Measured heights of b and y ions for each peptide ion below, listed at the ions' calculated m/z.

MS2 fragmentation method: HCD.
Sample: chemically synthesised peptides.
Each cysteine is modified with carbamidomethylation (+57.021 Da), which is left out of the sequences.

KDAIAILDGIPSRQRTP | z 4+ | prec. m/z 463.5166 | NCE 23
116.071:10 <y1+>
244.129:20 <b2+>
315.166:20 <b3+>
363.231:20 <b7++>
413.898:100 <y11+++>
421.236:190 <y7++>
428.250:40 <b4+>
451.593:20 <y12+++>
477.778:20 <y8++>
499.287:350 <b5+>
506.288:380 <y9++>
563.802:999 <y10++>
612.372:430 <b6+>
620.344:599 <y11++>
676.886:30 <y12++>
725.456:10 <b7+>

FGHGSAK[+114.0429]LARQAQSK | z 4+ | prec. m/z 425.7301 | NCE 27
147.113:70 <y1+>
171.582:10 <b3++>
205.097:40 <b2+>
234.145:80 <y2+>
342.156:90 <b3+>
359.204:50 <y6++>
381.891:20 <y9+++>
394.722:420 <y7++>
399.178:20 <b4+>
400.196:60 <b7++>
405.570:20 <y10+++>
433.241:30 <y4+>
434.581:20 <y11+++>
451.264:999 <y8++>
453.588:20 <y12+++>
456.738:20 <b8++>
486.210:60 <b5+>
499.274:430 <y13+++>
518.282:380 <y14+++>
557.247:140 <b6+>
561.299:20 <y5+>
572.333:50 <y9++>
607.852:70 <y10++>
651.368:120 <y11++>
669.855:30 <b12++>
679.879:140 <y12++>

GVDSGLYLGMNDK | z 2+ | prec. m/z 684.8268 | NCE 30
147.113:110 <y1+>
157.097:370 <b2+>
262.140:90 <y2+>
272.124:190 <b3+>
359.156:140 <b4+>
376.183:290 <y3+>
416.178:80 <b5+>
507.223:160 <y4+>
529.262:60 <b6+>
564.245:779 <y5+>
656.316:50 <y12++>
677.329:649 <y6+>
692.325:40 <b7+>
840.392:999 <y7+>
862.430:10 <b9+>
953.476:230 <y8+>
993.471:10 <b10+>
1010.498:420 <y9+>
1097.530:280 <y10+>
1212.557:500 <y11+>

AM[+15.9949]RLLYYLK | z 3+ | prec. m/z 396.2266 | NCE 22
147.113:160 <y1+>
188.094:50 <b3++>
212.134:30 <y3++>
219.080:20 <b2+>
244.636:210 <b4++>
260.197:210 <y2+>
293.665:170 <y4++>
301.178:170 <b5++>
350.207:20 <y5++>
375.181:90 <b3+>
382.710:50 <b6++>
423.260:400 <y3+>
464.241:20 <b7++>
484.800:270 <y7++>
488.265:370 <b4+>
558.318:559 <y8++>
586.324:999 <y4+>
601.349:290 <b5+>
699.408:140 <y5+>
764.412:70 <b6+>
927.476:40 <b7+>

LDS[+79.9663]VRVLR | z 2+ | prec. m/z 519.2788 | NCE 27
175.119:360 <y1+>
229.118:50 <b2+>
272.190:190 <y4++>
288.203:90 <y2+>
321.724:999 <y5++>
387.271:120 <y3+>
396.117:20 <b3+>
405.223:529 <y6++>
462.737:150 <y7++>
543.373:40 <y4+>
642.441:10 <y5+>
651.286:40 <b5+>
750.355:40 <b6+>
863.439:80 <b7+>

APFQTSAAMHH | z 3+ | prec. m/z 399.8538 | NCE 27
156.077:999 <y1+>
169.097:120 <b2+>
212.592:40 <y3++>
248.110:160 <y4++>
283.629:90 <y5++>
293.136:230 <y2+>
316.166:70 <b3+>
327.145:30 <y6++>
424.176:310 <y3+>
444.224:100 <b4+>
495.213:460 <y4+>
515.232:30 <y9++>
545.272:80 <b5+>
563.759:40 <y10++>
566.250:370 <y5+>
632.304:90 <b6+>
653.282:170 <y6+>
703.341:40 <b7+>
754.330:190 <y7+>
882.389:30 <y8+>

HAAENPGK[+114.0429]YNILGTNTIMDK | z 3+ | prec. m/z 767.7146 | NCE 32
147.113:110 <y1+>
209.103:380 <b2+>
262.140:130 <y2+>
280.140:70 <b3+>
393.180:240 <y3+>
409.183:160 <b4+>
460.223:110 <b8++>
506.264:110 <y4+>
523.226:729 <b5+>
541.754:90 <b9++>
598.776:90 <b10++>
607.312:100 <y5+>
655.318:130 <b11++>
677.300:280 <b7+>
721.355:70 <y6+>
822.403:120 <y7+>
879.424:799 <y8+>
889.959:100 <y15++>
919.438:190 <b8+>
992.508:999 <y9+>
1082.501:70 <b9+>
1105.592:200 <y10+>
1219.635:220 <y11+>
1382.698:100 <y12+>

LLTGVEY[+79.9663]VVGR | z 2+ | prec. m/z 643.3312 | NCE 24
175.119:60 <y1+>
227.175:310 <b2+>
232.140:130 <y2+>
328.223:140 <b3+>
331.209:50 <y3+>
385.245:40 <b4+>
401.678:20 <y6++>
430.277:50 <y4+>
451.213:60 <y7++>
479.723:20 <y8++>
484.313:110 <b5+>
530.247:999 <y9++>
586.789:140 <y10++>
613.356:30 <b6+>
673.307:140 <y5+>
802.349:440 <y6+>
856.385:20 <b7+>
901.418:120 <y7+>
955.454:30 <b8+>
958.439:360 <y8+>
1054.522:30 <b9+>
1059.487:549 <y9+>
1111.543:10 <b10+>
1172.571:20 <y10+>

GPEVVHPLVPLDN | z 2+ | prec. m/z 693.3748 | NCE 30
133.061:110 <y1+>
155.081:50 <b2+>
248.088:160 <y2+>
284.124:100 <b3+>
361.172:40 <y3+>
383.193:80 <b4+>
458.225:809 <y4+>
464.766:40 <b9++>
482.261:40 <b5+>
513.293:140 <b10++>
557.293:30 <y5+>
619.320:330 <b6+>
829.457:170 <b8+>
928.525:999 <b9+>
1138.662:110 <b11+>
1253.689:70 <b12+>

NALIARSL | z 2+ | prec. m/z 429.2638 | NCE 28
186.087:300 <b2+>
219.134:20 <y2+>
280.182:20 <y5++>
299.171:290 <b3+>
336.724:10 <y6++>
375.235:40 <y3+>
446.272:549 <y4+>
559.356:999 <y5+>
672.440:799 <y6+>
743.477:60 <y7+>

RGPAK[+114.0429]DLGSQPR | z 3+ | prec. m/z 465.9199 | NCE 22
214.130:20 <b2+>
272.172:100 <y2+>
312.682:170 <b5++>
329.188:80 <y6++>
370.196:230 <b6++>
382.220:140 <b4+>
386.701:10 <y7++>
400.230:60 <y3+>
426.738:440 <b7++>
455.249:100 <b8++>
487.262:180 <y4+>
498.765:30 <b9++>
507.770:70 <y8++>
544.284:999 <y5+>
562.794:40 <b10++>
624.358:90 <b5+>
657.368:260 <y6+>
739.385:130 <b6+>
772.395:240 <y7+>
852.469:10 <b7+>

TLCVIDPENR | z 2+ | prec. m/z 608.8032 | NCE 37
175.119:60 <y1+>
215.139:90 <b2+>
289.162:120 <y2+>
375.170:80 <b3+>
515.257:999 <y4+>
630.284:80 <y5+>
743.368:160 <y6+>
842.437:100 <y7+>
1002.467:130 <y8+>

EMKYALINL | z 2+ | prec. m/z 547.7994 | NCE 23
132.102:290 <y1+>
246.145:999 <y2+>
261.090:40 <b2+>
359.229:160 <y3+>
389.185:30 <b3+>
472.313:40 <y4+>
482.252:70 <b8++>
552.249:20 <b4+>
623.286:60 <b5+>
706.413:20 <y6+>
736.370:280 <b6+>
834.508:110 <y7+>
849.454:659 <b7+>
963.497:160 <b8+>